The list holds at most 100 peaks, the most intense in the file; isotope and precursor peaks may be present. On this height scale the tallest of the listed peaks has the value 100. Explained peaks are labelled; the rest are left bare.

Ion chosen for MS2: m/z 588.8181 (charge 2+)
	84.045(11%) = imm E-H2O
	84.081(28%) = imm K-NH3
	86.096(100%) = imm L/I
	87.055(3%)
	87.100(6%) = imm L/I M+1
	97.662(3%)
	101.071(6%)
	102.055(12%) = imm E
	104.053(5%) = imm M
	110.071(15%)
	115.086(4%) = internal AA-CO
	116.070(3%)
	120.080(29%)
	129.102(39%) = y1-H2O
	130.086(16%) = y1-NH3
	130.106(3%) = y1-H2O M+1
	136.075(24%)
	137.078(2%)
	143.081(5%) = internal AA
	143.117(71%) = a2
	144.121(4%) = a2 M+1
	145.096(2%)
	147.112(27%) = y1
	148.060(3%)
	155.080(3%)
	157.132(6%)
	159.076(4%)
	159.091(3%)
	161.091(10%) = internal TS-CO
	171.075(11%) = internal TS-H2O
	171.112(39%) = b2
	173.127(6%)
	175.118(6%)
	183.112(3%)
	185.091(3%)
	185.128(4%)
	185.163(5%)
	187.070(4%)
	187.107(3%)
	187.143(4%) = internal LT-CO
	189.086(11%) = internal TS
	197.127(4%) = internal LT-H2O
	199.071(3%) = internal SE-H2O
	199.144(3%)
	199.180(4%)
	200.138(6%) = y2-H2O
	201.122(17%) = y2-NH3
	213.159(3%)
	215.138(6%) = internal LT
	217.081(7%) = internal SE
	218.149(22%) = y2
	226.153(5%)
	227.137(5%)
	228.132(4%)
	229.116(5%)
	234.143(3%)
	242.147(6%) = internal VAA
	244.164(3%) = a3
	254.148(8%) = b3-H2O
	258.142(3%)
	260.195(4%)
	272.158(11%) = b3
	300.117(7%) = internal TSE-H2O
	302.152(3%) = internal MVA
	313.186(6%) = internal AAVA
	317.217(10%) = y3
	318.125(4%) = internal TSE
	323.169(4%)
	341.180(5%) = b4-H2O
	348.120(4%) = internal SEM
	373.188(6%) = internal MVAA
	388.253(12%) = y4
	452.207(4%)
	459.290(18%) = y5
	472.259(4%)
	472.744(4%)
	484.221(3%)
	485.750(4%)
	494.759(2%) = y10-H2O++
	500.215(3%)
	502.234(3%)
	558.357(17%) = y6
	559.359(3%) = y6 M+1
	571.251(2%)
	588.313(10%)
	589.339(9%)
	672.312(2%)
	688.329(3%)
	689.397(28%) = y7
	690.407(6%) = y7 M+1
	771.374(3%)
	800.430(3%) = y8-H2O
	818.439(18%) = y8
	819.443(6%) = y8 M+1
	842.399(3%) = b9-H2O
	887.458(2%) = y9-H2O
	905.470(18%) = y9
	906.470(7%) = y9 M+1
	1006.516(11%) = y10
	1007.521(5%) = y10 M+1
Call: GLTSEMVAAVAK [0.99]
Modified residues: none
Elemental formula: C50H89N13O17S
Mass error: -0.3 ppm
Explained intensity: 75%
Bonds covered: 10 of 11
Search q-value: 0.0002
Order not fixed by the main ion series: G1-L2

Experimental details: Cleavage enzyme: trypsin. Setup: Q Exactive Plus, HCD.